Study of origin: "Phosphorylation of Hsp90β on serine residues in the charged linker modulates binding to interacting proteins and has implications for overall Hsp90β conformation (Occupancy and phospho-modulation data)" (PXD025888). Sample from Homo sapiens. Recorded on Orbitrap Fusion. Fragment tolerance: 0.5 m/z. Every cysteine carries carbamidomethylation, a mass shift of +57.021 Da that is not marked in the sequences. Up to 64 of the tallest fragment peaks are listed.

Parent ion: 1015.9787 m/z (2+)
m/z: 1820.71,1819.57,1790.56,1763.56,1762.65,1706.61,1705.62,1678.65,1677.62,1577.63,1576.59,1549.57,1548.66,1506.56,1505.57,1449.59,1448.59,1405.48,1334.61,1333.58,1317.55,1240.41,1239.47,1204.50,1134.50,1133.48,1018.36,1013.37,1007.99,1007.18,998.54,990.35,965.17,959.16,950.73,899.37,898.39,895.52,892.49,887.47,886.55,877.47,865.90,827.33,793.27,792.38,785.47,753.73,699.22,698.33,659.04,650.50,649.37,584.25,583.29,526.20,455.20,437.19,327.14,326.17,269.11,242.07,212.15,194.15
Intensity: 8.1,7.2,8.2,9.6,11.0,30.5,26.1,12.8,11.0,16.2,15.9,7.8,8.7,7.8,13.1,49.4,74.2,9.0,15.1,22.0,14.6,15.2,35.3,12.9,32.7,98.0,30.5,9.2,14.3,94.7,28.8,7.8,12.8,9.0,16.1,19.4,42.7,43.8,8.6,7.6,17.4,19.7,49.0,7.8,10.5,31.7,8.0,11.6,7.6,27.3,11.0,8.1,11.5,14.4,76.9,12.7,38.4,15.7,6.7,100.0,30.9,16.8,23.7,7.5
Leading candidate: LQQQQR(+10.01)PEDAEDGAEGGGK(+8.01)
Certainty: 99%
Calculated mass: 2029.9420 Da; Bonds covered: 13 of 18; Species: Homo sapiens; Neutral mass: 2029.943 Da; Order taken from the database: L1-Q2, P7-E8, G18-K19
Ions assigned: y2-H2O at 194.15 | y2 at 212.15 | b2 at 242.07 | y3 at 269.11 | y4 at 326.17 | y5-H2O at 437.19 | y5 at 455.20 | y6 at 526.20 | y7 at 583.29 | y7 M+1 at 584.25 | y8 at 698.33 | y8 M+1 at 699.22 | b6 at 792.38 | b6 M+1 at 793.27 | y9 at 827.33 | y17-H2O^2 at 886.55 | y17^2 at 895.52 | y10 at 898.39 | y10 M+1 at 899.37 | a8 at 990.35 | precursor-H2O^2 at 1007.18 | y11 at 1013.37 | b8 at 1018.36 | b9 at 1133.48 | b9 M+1 at 1134.50 | b10 at 1204.50 | y13 at 1239.47 | y13 M+1 at 1240.41 | b11 at 1333.58 | b11 M+1 at 1334.61 | y14 at 1405.48 | b12 at 1448.59 | b12 M+1 at 1449.59 | b13 at 1505.57 | b13 M+1 at 1506.56 | a14 at 1548.66 | b14 at 1576.59 | b14 M+1 at 1577.63 | b15 at 1705.62 | b15 M+1 at 1706.61 | b16 at 1762.65 | b16 M+1 at 1763.56 | b17 at 1819.57 | b17 M+1 at 1820.71